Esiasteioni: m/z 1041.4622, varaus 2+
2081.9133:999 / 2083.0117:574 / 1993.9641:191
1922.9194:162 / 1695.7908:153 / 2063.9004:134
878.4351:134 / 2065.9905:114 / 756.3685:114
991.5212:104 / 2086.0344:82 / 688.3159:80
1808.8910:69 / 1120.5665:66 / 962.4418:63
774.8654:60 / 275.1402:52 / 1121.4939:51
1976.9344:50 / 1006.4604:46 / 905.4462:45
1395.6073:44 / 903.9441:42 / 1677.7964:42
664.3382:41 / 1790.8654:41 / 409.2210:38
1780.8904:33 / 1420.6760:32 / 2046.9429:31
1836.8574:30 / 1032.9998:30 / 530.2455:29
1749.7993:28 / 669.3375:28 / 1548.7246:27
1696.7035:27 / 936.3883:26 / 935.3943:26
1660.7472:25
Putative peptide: LVDSDGTC[Carbamidomethyl]LDSYSM[Oxidation]IFSR
Match confidence: probable, 90%
Runners-up: none
PTMs: carbamidomethylation on C8 and oxidation on M14; Error: +0.8 ppm; Bond coverage: 8 of 17; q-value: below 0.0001; From protein: Plasma retinol-binding protein II (rbp4, A0A8C9X4P9); Protein positions: 137-154; Residues the ladder does not order: L1-V2, D3-D5, G6-T7, C8-L9, S11-Y12, M14-I15, F16-R18
Fragment ions: 409.2210 = y3+, 530.2455 = b5+, 669.3375 = y5+, 688.3159 = b7+, 756.3685 = y6+, 935.3943 = y16++, 1006.4604 = y8+, 1121.4939 = y9+, 2081.9133 = prec+

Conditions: The proteins underwent trypsin digestion. Which instrument? timsTOF Pro.